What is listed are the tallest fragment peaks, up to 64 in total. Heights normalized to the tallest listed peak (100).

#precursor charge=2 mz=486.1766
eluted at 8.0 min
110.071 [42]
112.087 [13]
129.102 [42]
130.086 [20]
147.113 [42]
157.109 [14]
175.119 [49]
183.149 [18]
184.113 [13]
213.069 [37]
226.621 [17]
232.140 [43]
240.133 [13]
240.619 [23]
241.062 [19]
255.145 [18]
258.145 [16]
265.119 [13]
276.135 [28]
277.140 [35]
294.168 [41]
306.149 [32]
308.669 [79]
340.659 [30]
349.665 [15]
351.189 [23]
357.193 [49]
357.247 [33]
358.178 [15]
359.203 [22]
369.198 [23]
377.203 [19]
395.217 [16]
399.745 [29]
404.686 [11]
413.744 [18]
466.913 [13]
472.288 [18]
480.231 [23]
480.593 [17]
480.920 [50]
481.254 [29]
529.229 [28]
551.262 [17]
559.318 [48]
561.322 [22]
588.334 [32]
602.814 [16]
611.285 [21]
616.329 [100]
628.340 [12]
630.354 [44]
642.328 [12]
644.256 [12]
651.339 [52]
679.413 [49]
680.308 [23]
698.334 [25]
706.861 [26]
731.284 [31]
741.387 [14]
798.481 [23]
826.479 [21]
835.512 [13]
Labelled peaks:
- 175.119: y1
- 232.140: y2
- 369.198: y3
- 529.229: y4
- 265.119: y4^2
- 644.256: y5
- 731.284: y6
- 241.062: b2
- 157.109: y1-H2O
- 351.189: y3-H2O
- 213.069: a2
- 110.071: immonium H
- 112.087: immonium R-NH3
Top candidate: C(pyrocam)PSDC(cam)HGR
Confidence: fair, 75%

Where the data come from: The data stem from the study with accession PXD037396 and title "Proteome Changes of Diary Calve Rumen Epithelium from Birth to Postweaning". The sample derives from Bos taurus. Experimental condition: strain: Holstein; material: rumen epithelium. Enzymatic digestion was performed using trypsin. Recorded with HCD fragmentation (instrument: Q Exactive HF).